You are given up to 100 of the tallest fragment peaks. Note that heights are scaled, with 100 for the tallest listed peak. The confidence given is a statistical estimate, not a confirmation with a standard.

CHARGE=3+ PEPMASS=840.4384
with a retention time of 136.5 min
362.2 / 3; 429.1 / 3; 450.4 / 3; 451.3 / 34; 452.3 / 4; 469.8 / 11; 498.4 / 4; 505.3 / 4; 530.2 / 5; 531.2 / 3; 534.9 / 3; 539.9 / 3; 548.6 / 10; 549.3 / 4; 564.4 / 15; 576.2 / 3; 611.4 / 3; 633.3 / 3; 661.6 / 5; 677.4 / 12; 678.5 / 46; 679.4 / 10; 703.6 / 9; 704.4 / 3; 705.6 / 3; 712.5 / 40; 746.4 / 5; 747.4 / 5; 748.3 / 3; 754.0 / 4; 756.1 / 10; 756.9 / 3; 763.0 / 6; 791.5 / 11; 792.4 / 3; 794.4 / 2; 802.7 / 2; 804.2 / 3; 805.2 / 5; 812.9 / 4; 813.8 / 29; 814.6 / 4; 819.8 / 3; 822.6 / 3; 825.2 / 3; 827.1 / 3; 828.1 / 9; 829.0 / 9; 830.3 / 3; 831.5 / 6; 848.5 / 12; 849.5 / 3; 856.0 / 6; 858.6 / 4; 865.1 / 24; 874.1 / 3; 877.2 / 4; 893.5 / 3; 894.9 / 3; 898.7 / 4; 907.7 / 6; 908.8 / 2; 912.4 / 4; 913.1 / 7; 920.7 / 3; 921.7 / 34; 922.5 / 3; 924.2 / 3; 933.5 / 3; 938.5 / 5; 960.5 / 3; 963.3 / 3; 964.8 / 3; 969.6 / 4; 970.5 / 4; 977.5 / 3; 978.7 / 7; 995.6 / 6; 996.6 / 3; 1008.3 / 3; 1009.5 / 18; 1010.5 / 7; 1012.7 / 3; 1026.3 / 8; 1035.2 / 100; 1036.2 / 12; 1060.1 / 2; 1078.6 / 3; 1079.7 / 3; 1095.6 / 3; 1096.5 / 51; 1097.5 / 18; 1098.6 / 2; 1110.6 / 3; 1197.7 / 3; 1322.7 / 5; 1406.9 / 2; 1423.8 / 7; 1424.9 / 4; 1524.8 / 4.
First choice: [TMTpro]-GPAFNM[Oxidation]ASPESDFGINLK[TMTpro]
Confidence: 0.99
Not ruled out: none in contention
Modified residues: a TMTpro tag on the N-terminus, oxidation on M6 and a TMTpro tag on K18
Chemical formula: C100[13C]14H177N23[15N]4O34S
Monoisotopic mass: 2518.3023 Da
Mass error: -3.5 ppm
Share of listed intensity explained: 64%
Bonds covered: 14 of 17
Residues the ladder does not order: P2-A3, N5-M6, P9-E10
Identified fragments: b1 (362.2) | y1 (451.3) | y1 iso1 (452.3) | b6++ (469.8) | b3 (530.2) | y2 (564.4) | b4 (677.4) | y3 (678.5) | y3 iso1 (679.4) | y10-H2O++ (703.6) | y10++ (712.5) | y11++ (756.1) | y4 (791.5) | y4 iso1 (792.4) | y5-NH3 (831.5) | y5 (848.5) | y5 iso1 (849.5) | y13++ or b14++ (865.1) | b15++ (921.7) | b6 (938.5) | b7 (1009.5) | b7 iso1 (1010.5) | b17++ (1035.2) | b8-H2O (1078.6) | b8 (1096.5) | b8 iso1 (1097.5) | y7 (1110.6) | y8 (1197.7) | b10 (1322.7) | y10 (1423.8) | y10 iso1 (1424.9) | b12 (1524.8)

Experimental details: The sample under study is from Homo sapiens. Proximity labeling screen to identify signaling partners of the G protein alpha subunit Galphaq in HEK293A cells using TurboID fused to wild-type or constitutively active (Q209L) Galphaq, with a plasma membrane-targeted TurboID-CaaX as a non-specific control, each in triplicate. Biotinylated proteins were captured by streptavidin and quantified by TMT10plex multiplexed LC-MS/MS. The sample: strain: HEK293A; material: cells; extract: streptavidin pulldown of biotinylated proteins; multiplexed conditions: Galphaq(Q209L)-TurboID, Galphaq(wild type)-TurboID, TurboID-CaaX control. Peptides were produced with trypsin as the protease. Instrument: Orbitrap Fusion, CID. Fragment m/z values are accurate only to about 0.5.